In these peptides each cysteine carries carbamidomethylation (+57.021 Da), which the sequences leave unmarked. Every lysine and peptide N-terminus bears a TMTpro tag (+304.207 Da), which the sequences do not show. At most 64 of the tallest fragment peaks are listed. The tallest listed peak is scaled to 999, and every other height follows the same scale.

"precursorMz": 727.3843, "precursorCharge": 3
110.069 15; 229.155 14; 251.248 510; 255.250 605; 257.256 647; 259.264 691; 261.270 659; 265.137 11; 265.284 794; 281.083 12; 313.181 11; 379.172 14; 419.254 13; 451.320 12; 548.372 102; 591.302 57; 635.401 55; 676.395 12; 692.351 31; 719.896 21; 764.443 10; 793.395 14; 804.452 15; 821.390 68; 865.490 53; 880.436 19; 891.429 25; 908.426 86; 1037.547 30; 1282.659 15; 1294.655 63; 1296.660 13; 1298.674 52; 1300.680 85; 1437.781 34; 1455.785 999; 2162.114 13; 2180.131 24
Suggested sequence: TAQAQSPADHSTETK (about even)
Neutral mass: 2179.131 Da
Explained peaks: 110.069 [imm(H)]; 451.320 [y1+]; 676.395 [b4+]; 764.443 [y4-H2O+]; 804.452 [b5+]; 1294.655 [b10-NH3+]; 2180.131 [precursor+]

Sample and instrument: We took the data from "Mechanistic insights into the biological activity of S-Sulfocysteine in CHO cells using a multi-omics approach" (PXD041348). Biological source: Cricetulus griseus. Sample conditions: run type: fraction series; strain: CHO-K1 GS; material: cells; extract: tryptic peptides, high pH reversed-phase fraction; fraction: fraction 2. Proteolytic enzyme: trypsin. What were the spectra measured on? timsTOF Pro.